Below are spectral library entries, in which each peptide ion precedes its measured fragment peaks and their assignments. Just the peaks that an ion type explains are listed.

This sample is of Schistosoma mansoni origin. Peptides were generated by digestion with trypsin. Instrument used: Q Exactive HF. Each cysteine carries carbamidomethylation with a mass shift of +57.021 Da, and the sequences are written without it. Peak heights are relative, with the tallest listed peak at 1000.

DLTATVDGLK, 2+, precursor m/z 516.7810
72.081 : 85 immonium V
74.060 : 62 immonium T
84.081 : 81 immonium K-NH3
86.097 : 433 immonium L/I
88.039 : 17 a1
130.086 : 52 y1-NH3
145.097 : 76 TA-CO internal
147.112 : 103 y1
155.081 : 14 TA-H2O internal
173.091 : 45 TA internal
201.123 : 1000 a2
215.138 : 18 LT internal
229.117 : 174 b2
260.196 : 20 y2
274.138 : 11 TAT internal
286.138 : 16 DGL internal
312.155 : 80 b3-H2O
316.149 : 12 TVD internal
317.217 : 220 y3
330.165 : 35 b3
432.244 : 124 y4
531.311 : 139 y5
632.359 : 351 y6
703.397 : 388 y7
786.435 : 76 y8-H2O
804.444 : 611 y8
Est. probability: 99%

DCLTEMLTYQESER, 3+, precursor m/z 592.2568
136.076 : 1000 immonium Y
175.119 : 331 y1
276.063 : 98 b2
391.192 : 116 y3
520.236 : 217 y4
648.294 : 409 y5
811.357 : 184 y6
912.406 : 194 y7
Est. probability: 99%

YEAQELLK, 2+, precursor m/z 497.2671
84.045 : 42 immonium E-H2O
84.081 : 60 immonium K-NH3
86.097 : 364 immonium L/I
101.071 : 35 immonium Q
102.055 : 39 immonium E
129.102 : 97 y1-H2O
130.086 : 52 y1-NH3
136.076 : 1000 immonium Y
147.113 : 90 y1
200.103 : 73 AQ internal
230.113 : 26 QE-CO internal
243.133 : 21 EL internal
258.108 : 16 QE internal
260.196 : 57 y2
265.118 : 329 a2
293.113 : 100 b2
311.135 : 25 EAQ-H2O internal
329.145 : 143 EAQ internal
371.191 : 21 QEL internal
373.281 : 60 y3
442.229 : 86 AQEL internal
458.187 : 16 EAQE internal
502.324 : 57 y4
613.357 : 16 y5-NH3
630.382 : 23 y5
701.418 : 463 y6
812.454 : 20 y7-H2O
830.461 : 161 y7
Est. probability: 99%

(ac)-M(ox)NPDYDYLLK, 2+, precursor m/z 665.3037
129.102 : 172 y1-H2O
130.086 : 109 y1-NH3
136.075 : 142 immonium Y
147.113 : 211 y1
162.058 : 127 a1
190.053 : 1000 b1
212.102 : 76 NP internal
213.086 : 76 PD internal
240.097 : 122 b2-CH4SO
260.196 : 148 y2
277.154 : 45 YL internal
279.097 : 44 DY internal
304.096 : 62 b2
327.130 : 95 NPD internal
373.280 : 88 y3
376.150 : 53 PDY internal
392.180 : 83 DYL internal
394.125 : 37 DYD internal
442.160 : 55 YDY internal
491.176 : 323 PDYD internal
513.761 : 26 y8(2+)
536.343 : 258 y4
555.244 : 55 YDYL internal
651.369 : 128 y5
654.239 : 160 PDYDY internal
767.324 : 142 PDYDYL internal
814.433 : 316 y6
929.460 : 270 y7
1026.511 : 521 y8
1123.523 : 62 y9-NH3
1140.558 : 160 y9
Est. probability: 99%

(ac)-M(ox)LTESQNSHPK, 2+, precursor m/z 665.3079
110.071 : 261 immonium H
129.102 : 168 y1-H2O
130.086 : 31 y1-NH3
147.112 : 55 y1
187.143 : 93 LT-CO internal
190.053 : 1000 b1
215.139 : 75 LT internal
244.165 : 263 y2
303.137 : 118 b2
381.225 : 97 y3
386.176 : 55 b3-H2O
710.354 : 89 y6
797.390 : 594 y7
908.420 : 140 y8-H2O
926.430 : 494 y8
1027.479 : 502 y9
1140.560 : 460 y10
Est. probability: 99%